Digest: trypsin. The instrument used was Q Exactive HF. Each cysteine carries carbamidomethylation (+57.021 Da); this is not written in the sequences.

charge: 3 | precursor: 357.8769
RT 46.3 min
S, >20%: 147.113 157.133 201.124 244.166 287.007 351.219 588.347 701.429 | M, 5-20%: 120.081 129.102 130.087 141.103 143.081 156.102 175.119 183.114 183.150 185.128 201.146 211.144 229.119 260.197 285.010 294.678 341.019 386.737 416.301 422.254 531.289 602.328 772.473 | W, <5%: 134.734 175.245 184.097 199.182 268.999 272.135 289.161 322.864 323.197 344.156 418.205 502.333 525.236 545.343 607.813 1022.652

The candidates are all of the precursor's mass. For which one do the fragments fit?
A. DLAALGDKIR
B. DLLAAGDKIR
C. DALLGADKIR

A fits best.

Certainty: 99%
Ion assignments: 175.12 is y1, 416.30 is y3, 588.35 is y5, 294.68 is y5^2, 701.43 is y6, 351.22 is y6^2, 772.47 is y7, 386.74 is y7^2, 422.25 is y8^2, 229.12 is b2, 201.12 is a2, 143.08 is AA internal, 157.13 is LA-28 internal, 185.13 is LA internal